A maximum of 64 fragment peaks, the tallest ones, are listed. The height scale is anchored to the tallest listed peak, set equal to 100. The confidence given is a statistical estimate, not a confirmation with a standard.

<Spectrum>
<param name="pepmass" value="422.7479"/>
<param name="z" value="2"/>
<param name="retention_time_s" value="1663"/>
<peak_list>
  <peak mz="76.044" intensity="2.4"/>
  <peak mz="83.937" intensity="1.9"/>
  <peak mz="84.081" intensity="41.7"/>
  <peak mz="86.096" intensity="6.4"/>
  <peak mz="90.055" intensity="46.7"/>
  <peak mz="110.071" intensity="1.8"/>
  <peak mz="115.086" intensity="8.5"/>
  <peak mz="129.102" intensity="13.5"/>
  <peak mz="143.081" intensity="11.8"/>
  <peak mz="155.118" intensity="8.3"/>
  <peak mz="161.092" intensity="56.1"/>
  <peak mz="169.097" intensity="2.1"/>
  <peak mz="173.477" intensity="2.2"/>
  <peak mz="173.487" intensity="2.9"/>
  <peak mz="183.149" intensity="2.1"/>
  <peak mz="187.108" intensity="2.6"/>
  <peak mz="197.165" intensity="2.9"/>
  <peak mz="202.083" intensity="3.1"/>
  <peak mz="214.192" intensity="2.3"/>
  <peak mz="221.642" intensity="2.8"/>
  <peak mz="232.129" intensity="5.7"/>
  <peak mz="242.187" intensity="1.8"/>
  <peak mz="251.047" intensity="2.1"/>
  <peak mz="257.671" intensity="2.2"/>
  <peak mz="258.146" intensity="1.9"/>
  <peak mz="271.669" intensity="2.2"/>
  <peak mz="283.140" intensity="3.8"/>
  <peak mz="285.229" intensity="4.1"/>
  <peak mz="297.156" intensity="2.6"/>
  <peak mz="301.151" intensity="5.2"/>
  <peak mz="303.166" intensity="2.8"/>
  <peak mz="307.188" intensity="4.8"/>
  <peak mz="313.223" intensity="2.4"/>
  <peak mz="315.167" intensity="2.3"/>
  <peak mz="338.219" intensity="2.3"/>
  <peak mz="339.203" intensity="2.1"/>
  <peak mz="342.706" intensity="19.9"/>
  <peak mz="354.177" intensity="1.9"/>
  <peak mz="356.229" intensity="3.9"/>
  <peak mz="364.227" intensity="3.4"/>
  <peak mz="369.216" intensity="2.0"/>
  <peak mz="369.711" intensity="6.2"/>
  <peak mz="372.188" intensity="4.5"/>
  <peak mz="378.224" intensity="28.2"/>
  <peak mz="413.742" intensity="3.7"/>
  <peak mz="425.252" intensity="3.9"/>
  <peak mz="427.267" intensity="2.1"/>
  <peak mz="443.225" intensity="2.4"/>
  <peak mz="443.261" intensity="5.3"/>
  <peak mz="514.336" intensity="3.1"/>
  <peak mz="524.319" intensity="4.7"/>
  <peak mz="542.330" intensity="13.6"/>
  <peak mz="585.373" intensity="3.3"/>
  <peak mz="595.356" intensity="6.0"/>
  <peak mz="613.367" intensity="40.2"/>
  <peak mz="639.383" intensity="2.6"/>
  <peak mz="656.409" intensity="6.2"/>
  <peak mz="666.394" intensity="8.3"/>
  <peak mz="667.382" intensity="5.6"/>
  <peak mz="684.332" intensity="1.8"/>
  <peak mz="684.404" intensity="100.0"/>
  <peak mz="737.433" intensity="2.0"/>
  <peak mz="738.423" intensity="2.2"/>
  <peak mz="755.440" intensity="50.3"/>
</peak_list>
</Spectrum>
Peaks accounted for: 84.081 [K-NH3 immonium]; 86.096 [L/I immonium]; 90.055 [y1]; 143.081 [y2-H2O]; 161.092 [y2]; 169.097 [int SV-H2O]; 187.108 [int SV]; 202.083 [int NS]; 214.192 [a2]; 232.129 [y3]; 242.187 [b2]; 258.146 [int SVA]; 271.669 [b5++]; 283.140 [int NSV-H2O]; 297.156 [int LNS-H2O]; 301.151 [int NSV]; 303.166 [y4]; 307.188 [b6++]; 315.167 [int LNS]; 338.219 [b3-H2O]; 339.203 [b3-NH3]; 342.706 [b7++]; 356.229 [b3]; 369.216 [b8-H2O++]; 369.711 [b8-NH3++]; 372.188 [int NSVA]; 378.224 [b8++]; 413.742 [prec-H2O++]; 425.252 [b4-H2O]; 443.261 [b4]; 514.336 [a5]; 524.319 [b5-H2O]; 542.330 [b5]; 585.373 [a6]; 595.356 [b6-H2O]; 613.367 [b6]; 656.409 [a7]; 666.394 [b7-H2O]; 667.382 [b7-NH3]; 684.404 [b7]; 737.433 [b8-H2O]; 755.440 [b8]
Putative IDs: {"KLNSVAAAA": 0.99}
Matched intensity: 87% | Precursor neutral mass: 843.481 Da | Order not fixed by the main ion series: K1-L2

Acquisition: Species: Homo sapiens. Conditions of this sample: run type: fraction series; strain: SK-N-MC expressing HLA-A*02:01; material: cells; health: Ewing sarcoma; treatment: interferon gamma; dose: 100 IU/mL; time: 24 h; extract: HLA class I peptides (bb7.2 immunoprecipitation); fraction: 10. No protease step here; the peptides were measured undigested. The spectra come from Orbitrap Fusion, and fragmentation was by HCD.